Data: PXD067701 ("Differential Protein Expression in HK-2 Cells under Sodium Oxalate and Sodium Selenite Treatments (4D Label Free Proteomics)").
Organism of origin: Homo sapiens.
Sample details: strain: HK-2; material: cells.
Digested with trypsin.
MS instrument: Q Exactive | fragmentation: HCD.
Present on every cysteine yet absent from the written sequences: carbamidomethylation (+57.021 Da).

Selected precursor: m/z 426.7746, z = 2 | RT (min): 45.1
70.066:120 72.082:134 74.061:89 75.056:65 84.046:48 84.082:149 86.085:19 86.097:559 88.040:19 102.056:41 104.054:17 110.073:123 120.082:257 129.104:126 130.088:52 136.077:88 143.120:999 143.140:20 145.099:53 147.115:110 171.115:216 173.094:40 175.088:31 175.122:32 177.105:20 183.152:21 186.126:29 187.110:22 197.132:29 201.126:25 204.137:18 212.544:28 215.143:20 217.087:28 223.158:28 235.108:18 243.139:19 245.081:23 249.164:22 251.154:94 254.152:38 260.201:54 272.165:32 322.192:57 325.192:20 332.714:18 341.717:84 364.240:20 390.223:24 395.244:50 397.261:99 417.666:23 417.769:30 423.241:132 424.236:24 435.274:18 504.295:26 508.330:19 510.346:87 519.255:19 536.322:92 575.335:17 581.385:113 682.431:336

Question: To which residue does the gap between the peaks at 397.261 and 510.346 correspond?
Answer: The interval measures 113.085 and matches leucine or isoleucine (L/I), residue mass 113.084.

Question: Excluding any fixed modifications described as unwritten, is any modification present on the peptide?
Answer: Modifications to report: none.

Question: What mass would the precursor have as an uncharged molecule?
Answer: It comes to 851.535 Da, via (m/z − 1.00728) × 2.

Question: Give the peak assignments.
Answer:
- 74.061: T immonium
- 84.082: K-NH3 immonium
- 86.097: L/I immonium
- 110.073: H immonium
- 129.104: y1-H2O+
- 130.088: y1-NH3+
- 143.120: a2+
- 145.099: TA-CO internal
- 147.115: y1+
- 171.115: b2+
- 173.094: TA internal
- 197.132: IT-H2O internal
- 215.143: IT internal
- 223.158: LH-CO internal
- 251.154: LH internal
- 254.152: b3-H2O+
- 260.201: y2+
- 272.165: b3+
- 322.192: ALH internal
- 325.192: b4-H2O+
- 332.714: y6-H2O++
- 341.717: y6++
- 364.240: LHI internal
- 397.261: y3+
- 417.769: precursor-H2O++
- 423.241: TALH internal
- 435.274: ALHI internal
- 510.346: y4+
- 575.335: b6-H2O+
- 581.385: y5+
- 682.431: y6+

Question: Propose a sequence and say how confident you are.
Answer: {"GITALHIK": "confident, 99%"}

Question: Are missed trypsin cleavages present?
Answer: No, none.